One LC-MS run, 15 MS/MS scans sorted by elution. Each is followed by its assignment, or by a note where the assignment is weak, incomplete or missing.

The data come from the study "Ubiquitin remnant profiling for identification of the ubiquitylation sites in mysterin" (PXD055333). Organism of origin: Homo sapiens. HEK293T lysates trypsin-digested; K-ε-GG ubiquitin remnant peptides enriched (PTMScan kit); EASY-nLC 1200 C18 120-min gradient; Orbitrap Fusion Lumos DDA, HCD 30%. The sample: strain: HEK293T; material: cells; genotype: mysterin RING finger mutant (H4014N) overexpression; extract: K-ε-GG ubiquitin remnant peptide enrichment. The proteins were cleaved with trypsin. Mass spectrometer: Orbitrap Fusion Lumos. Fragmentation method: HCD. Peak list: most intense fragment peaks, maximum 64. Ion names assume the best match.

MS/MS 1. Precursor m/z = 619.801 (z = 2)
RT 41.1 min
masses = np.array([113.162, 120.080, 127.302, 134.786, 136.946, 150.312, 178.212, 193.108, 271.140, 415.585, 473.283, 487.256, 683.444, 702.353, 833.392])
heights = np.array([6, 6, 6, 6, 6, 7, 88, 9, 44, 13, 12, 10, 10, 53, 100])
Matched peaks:
| m/z | ion |
|---|---|
| 473.283 | y4 |
| 702.353 | y7 +GGD |
| 833.392 | y8 +M |
Putative peptide: YK(gg)MGGDIANR - 0.90
Modifications: a diglycine remnant of ubiquitin on K2
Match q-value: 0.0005
Source protein: Proliferation-associated protein 2G4 (PA2G4, Q9UQ80)
Observed mass: 1237.587 Da

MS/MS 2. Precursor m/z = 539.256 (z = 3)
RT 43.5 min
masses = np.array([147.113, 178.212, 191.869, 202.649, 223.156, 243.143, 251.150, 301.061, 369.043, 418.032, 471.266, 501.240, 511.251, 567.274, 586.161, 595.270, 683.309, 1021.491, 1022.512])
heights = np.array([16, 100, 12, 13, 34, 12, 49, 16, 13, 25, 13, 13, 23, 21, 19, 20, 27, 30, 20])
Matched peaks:
| m/z | ion |
|---|---|
| 147.113 | y1 +K |
| 567.274 | y5 |
| 1021.491 | y8 +PDK(gg) |
| 511.251 | y8++ |
| 683.309 | y11++ +PSC(cam) |
| 251.150 | b2 +HL |
| 595.270 | b5 +PSC(cam) |
| 223.156 | a2 |
Putative peptide: HLPSC(cam)PDK(gg)GFTDK - 0.90
Modifications: carbamidomethylation on C5 and a diglycine remnant of ubiquitin on K8
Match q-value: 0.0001
Source protein: Long-chain fatty acid transport protein 4 (SLC27A4, Q6P1M0)
Observed mass: 1614.746 Da

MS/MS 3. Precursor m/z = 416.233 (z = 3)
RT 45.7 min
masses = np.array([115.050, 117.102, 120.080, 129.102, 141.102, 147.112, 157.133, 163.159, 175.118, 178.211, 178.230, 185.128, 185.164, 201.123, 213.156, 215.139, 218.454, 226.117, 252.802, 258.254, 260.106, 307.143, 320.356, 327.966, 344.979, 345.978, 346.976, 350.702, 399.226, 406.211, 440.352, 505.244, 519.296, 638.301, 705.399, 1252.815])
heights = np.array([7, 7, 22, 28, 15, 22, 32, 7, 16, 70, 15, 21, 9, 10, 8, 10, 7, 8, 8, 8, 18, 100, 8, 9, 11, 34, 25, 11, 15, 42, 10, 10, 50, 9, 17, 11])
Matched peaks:
| m/z | ion |
|---|---|
| 147.112 | y1 +K |
| 307.143 | y2 +C(cam) |
| 406.211 | y3 +V |
| 519.296 | y4 +L |
| 705.399 | y6 +SV |
| 185.128 | b2 +LA |
| 129.102 | y1-H2O |
| 157.133 | a2 |
| 260.106 | int(VC(cam)) |
Putative peptide: LADK(gg)SVLVC(cam)K - 0.99
Modifications: a diglycine remnant of ubiquitin on K4 and carbamidomethylation on C9
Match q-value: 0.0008
Source protein: Condensin complex subunit 1 (NCAPD2, Q15021)
Observed mass: 1245.677 Da

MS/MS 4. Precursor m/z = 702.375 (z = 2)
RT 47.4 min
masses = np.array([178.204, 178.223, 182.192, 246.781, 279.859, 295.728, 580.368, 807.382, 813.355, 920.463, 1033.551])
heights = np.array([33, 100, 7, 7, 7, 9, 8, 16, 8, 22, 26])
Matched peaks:
| m/z | ion |
|---|---|
| 807.382 | y7 |
| 920.463 | y8 +I |
| 1033.551 | y9 +L |
Putative peptide: K(gg)QLINTLC(cam)SGR - 0.90
Modifications: a diglycine remnant of ubiquitin on K1 and carbamidomethylation on C8
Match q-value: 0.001
Source protein: Fanconi anemia group I protein (FANCI, Q9NVI1)
Observed mass: 1402.735 Da

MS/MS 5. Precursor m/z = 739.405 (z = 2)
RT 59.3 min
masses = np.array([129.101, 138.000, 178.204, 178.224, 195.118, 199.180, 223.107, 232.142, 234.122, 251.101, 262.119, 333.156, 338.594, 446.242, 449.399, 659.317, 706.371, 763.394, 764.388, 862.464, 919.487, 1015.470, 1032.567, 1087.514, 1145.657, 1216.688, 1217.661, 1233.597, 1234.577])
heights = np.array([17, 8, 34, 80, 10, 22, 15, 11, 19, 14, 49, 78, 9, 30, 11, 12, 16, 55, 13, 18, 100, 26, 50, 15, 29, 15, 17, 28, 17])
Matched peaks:
| m/z | ion |
|---|---|
| 706.371 | y5 |
| 763.394 | y6 +G |
| 862.464 | y7 +V |
| 919.487 | y8 +G |
| 1032.567 | y9 +L |
| 1145.657 | y10 +L |
| 1216.688 | y11 +A |
| 262.119 | b2 +NF |
| 333.156 | b3 +A |
| 446.242 | b4 +L |
| 129.101 | y1-H2O |
| 234.122 | a2 |
Putative peptide: NFALLGVGTSK(gg)EK - 0.95; or NFALLGVGTSKEK(gg) - 0.05
Same sequence; the site is what is uncertain.
Modifications: a diglycine remnant of ubiquitin on K11
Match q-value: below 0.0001
Source protein: Ubiquitin-like modifier-activating enzyme 6 (UBA6, A0AVT1)
Observed mass: 1476.795 Da

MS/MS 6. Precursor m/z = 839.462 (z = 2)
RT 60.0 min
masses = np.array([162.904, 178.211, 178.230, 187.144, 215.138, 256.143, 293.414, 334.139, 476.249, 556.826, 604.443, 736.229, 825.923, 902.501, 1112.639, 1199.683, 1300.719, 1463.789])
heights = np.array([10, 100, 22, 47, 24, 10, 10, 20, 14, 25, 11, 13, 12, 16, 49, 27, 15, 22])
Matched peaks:
| m/z | ion |
|---|---|
| 476.249 | y4 |
| 902.501 | y7 +K(gg)AL |
| 1112.639 | y9 +PI |
| 556.826 | y9++ |
| 1199.683 | y10 +S |
| 1300.719 | y11 +T |
| 1463.789 | y12 +Y |
| 215.138 | b2 +TI |
| 187.144 | a2 |
Putative peptide: TIYTSPIK(gg)ALSNQK - 0.90
Modifications: a diglycine remnant of ubiquitin on K8
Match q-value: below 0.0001
Source protein: Superkiller complex protein 2 (SKIC2, Q15477)
Observed mass: 1676.909 Da

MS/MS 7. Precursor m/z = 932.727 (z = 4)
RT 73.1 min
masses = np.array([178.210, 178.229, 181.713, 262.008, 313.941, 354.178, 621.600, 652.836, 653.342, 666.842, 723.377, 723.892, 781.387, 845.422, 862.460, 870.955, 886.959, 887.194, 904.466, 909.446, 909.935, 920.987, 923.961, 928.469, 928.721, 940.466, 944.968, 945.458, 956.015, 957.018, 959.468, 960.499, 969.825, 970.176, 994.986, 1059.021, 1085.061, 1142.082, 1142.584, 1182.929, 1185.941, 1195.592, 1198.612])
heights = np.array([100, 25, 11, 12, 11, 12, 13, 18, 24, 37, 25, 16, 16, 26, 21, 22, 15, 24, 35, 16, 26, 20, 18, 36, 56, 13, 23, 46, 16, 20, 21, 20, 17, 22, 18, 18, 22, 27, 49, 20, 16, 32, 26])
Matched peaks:
| m/z | ion |
|---|---|
| 959.468 | y7 |
| 870.955 | y13++ |
| 956.015 | y15++ +AV |
| 1142.082 | y18++ +DEQ |
| 1198.612 | y19++ +L |
| 1195.592 | b11 |
| 666.842 | b12++ +H |
| 723.377 | b13++ +L |
| 845.422 | b15++ +DE |
| 909.446 | b16++ +Q |
| 944.968 | b17++ +A |
| 862.460 | b8-H2O |
| 928.469 | prec-NH3++++ |
| 928.721 | prec-NH3++++ isotope |
| 1142.584 | y18++ isotope |
Putative peptide: LAAQENRPVTDHLDEQAVQGLK(gg)QIHQQLYDR - 0.90
Modifications: a diglycine remnant of ubiquitin on K22
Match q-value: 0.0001
Source protein: Tubulin-specific chaperone D (TBCD, Q9BTW9)
Observed mass: 3726.879 Da

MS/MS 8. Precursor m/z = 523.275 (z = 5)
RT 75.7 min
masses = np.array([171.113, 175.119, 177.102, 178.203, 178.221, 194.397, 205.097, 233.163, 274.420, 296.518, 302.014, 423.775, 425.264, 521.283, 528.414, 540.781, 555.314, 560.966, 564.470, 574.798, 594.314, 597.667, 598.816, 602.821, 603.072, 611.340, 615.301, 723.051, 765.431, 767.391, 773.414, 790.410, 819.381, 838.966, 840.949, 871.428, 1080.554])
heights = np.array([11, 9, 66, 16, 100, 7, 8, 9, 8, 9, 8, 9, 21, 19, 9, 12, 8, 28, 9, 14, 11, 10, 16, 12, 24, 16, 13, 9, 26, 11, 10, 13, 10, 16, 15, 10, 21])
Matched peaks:
| m/z | ion |
|---|---|
| 175.119 | y1 +R |
| 425.264 | y3 +HL |
| 611.340 | y4 +W |
| 1080.554 | y7 +PWW |
| 540.781 | y7++ |
| 790.410 | y10++ +EK(gg)K |
| 840.949 | y11++ +T |
| 560.966 | y11+++ |
| 205.097 | b2 +GF |
| 819.381 | b7 |
| 594.314 | y4-NH3 |
| 177.102 | a2 |
Putative peptide: GFLKEEDLTEK(gg)KPWWWHLR - 0.60; or GFLKEEDLTEKK(gg)PWWWHLR - 0.30
Same sequence; the site is what is uncertain.
Source protein: Cystathionine beta-synthase (CBS, P35520)
Observed mass: 2611.339 Da

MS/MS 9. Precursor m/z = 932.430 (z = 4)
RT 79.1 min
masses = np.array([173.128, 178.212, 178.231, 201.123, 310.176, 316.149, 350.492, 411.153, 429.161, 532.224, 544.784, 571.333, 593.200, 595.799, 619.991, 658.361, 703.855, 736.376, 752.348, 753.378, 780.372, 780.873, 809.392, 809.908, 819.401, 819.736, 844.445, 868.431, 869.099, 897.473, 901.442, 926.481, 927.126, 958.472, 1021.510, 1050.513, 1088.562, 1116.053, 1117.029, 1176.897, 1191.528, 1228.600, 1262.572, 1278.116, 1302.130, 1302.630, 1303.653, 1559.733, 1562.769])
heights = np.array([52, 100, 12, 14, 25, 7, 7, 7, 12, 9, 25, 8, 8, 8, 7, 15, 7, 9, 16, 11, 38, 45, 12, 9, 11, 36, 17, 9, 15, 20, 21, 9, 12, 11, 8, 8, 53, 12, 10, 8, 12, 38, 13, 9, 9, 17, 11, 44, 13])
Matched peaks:
| m/z | ion |
|---|---|
| 310.176 | y2 +YK |
| 752.348 | y6 |
| 1191.528 | y10 |
| 1262.572 | y11 +A |
| 1559.733 | y14 +PTV |
| 780.372 | y14++ |
| 901.442 | y15++ +K(gg) |
| 1228.600 | y21++ |
| 819.401 | y21+++ |
| 1302.130 | y22++ +F |
| 868.431 | y22+++ |
| 201.123 | b2 +SI |
| 316.149 | b3 +D |
| 532.224 | b5 +DT |
| 173.128 | a2 |
| 429.161 | int(PESD) |
| 780.873 | y14++ isotope |
| 1302.630 | y22++ isotope |
Putative peptide: SIDDTSNFDEFPESDILK(gg)PTVATSNHPETDYK - 0.90
Modifications: a diglycine remnant of ubiquitin on K18
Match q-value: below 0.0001
Source protein: Serine/threonine-protein kinase 38 (STK38, Q15208)
Observed mass: 3725.691 Da

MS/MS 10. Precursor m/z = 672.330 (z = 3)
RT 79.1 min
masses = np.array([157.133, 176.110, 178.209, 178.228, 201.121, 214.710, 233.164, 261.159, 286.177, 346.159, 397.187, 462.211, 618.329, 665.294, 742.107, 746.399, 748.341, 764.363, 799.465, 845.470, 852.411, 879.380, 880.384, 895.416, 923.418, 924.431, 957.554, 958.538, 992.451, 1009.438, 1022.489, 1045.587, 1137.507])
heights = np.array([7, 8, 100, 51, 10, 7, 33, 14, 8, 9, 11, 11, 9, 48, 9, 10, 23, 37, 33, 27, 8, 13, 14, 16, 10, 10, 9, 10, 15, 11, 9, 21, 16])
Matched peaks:
| m/z | ion |
|---|---|
| 665.294 | y6 |
| 764.363 | y7 +V |
| 895.416 | y8 +M |
| 1009.438 | y9 +N |
| 1137.507 | y10 +Q |
| 261.159 | b2 +FL |
| 233.164 | a2 |
| 618.329 | int(LDFK(gg)) |
Putative peptide: FLDFK(gg)IQNMVGSC(cam)DVK - 0.90
Modifications: a diglycine remnant of ubiquitin on K5 and carbamidomethylation on C13
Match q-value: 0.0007
Source protein: TATA-box-binding protein (TBP, P20226)
Observed mass: 2013.968 Da
Probably mixed in: AHEHIFGMVLMNDWSAR, charge 3, m/z 671.99; its peaks: y6 748.341, y7 879.380, b8 923.418, b9 1022.489

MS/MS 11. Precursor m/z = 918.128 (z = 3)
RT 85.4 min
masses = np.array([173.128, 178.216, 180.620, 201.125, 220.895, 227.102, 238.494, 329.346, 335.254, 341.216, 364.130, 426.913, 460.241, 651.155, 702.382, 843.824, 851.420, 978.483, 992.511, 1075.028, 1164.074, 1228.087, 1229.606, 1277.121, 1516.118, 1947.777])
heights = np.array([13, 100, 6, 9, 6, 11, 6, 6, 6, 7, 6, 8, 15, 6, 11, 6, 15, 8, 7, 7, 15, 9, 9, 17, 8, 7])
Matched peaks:
| m/z | ion |
|---|---|
| 460.241 | y4 |
| 702.382 | y5 +K(gg) |
| 1228.087 | y20++ |
| 851.420 | y21+++ +P |
| 201.125 | b2 +SL |
| 173.128 | a2 |
Putative peptide: SLPEEDVAEIQHAEEFLIK(gg)PESK - 0.60
Observed mass: 2751.362 Da

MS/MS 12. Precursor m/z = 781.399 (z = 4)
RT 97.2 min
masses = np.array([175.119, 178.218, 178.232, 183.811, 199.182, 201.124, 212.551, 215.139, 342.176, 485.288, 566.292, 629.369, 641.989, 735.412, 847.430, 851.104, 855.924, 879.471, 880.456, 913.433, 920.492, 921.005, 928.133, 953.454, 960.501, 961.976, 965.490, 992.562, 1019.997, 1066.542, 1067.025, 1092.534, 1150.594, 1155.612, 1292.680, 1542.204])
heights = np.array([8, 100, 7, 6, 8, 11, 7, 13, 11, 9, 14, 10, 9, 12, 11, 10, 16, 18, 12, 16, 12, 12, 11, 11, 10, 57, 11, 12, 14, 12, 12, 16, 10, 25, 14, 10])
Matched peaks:
| m/z | ion |
|---|---|
| 175.119 | y1 +R |
| 629.369 | y5 |
| 879.471 | y7 +SY |
| 992.562 | y8 +L |
| 1155.612 | y9 +Y |
| 1292.680 | y10 +H |
| 855.924 | y14++ |
| 913.433 | y15++ +D |
| 961.976 | y16++ +P |
| 1092.534 | y18++ +FN |
| 847.430 | y14-NH3++ |
| 953.454 | y16-NH3++ |
| 566.292 | b5-H2O |
| 215.139 | a2 |
| 201.124 | int(LS) |
| 342.176 | int(LNN) |
Putative peptide: ELNNLLK(gg)FNPDFAEAHYLSYLNNLR - 0.90
Modifications: a diglycine remnant of ubiquitin on K7
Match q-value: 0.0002
Source protein: Anaphase-promoting complex subunit 5 (ANAPC5, Q9UJX4)
Observed mass: 3121.567 Da

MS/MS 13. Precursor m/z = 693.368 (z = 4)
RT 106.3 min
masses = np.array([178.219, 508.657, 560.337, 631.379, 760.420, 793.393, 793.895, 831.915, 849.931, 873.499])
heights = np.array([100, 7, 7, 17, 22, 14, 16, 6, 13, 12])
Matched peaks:
| m/z | ion |
|---|---|
| 560.337 | y6 |
| 631.379 | y7 +A |
| 760.420 | y8 +E |
| 873.499 | y9 +L |
| 793.393 | b13++ |
| 849.931 | b14++ +I |
| 793.895 | b13++ isotope |
Putative peptide: KSLEGDLEDLK(gg)DQIAQLEASLAAAK - 0.50; or K(gg)SLEGDLEDLKDQIAQLEASLAAAK - 0.40
Same sequence; the site is what is uncertain.
Source protein: Lamin-B1 (LMNB1, P20700)
Observed mass: 2769.443 Da

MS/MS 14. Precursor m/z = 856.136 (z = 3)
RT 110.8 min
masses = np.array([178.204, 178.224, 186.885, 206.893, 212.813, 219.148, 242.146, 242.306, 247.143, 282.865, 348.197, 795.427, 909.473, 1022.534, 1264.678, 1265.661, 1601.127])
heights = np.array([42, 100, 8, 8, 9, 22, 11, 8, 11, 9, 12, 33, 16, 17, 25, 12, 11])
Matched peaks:
| m/z | ion |
|---|---|
| 795.427 | y7 |
| 909.473 | y8 +N |
| 1022.534 | y9 +I |
| 1264.678 | y10 +K(gg) |
| 247.143 | b2 +VF |
| 348.197 | b3 +T |
| 219.148 | a2 |
Putative peptide: VFTMQDLLQLIK(gg)INPTSSLYK - 0.90
Modifications: a diglycine remnant of ubiquitin on K12
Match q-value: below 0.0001
Source protein: Centriole and centriolar satellite protein OFD1 (OFD1, O75665)
Observed mass: 2565.386 Da

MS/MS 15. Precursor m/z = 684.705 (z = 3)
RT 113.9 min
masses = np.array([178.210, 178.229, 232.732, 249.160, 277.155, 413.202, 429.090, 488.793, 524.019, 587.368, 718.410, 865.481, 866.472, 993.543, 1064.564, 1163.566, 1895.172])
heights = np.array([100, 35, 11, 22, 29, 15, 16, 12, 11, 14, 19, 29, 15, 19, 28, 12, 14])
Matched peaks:
| m/z | ion |
|---|---|
| 587.368 | y4 |
| 718.410 | y5 +M |
| 865.481 | y6 +F |
| 993.543 | y7 +Q |
| 1064.564 | y8 +A |
| 277.155 | b2 +YL |
| 249.160 | a2 |
| 413.202 | int(PSDI) |
Putative peptide: YLVPSDITVAQFMWIIR - 0.90
Modifications: none
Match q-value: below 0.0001
Source protein: Gamma-aminobutyric acid receptor-associated protein-like 2 (GABARAPL2, P60520)
Observed mass: 2051.093 Da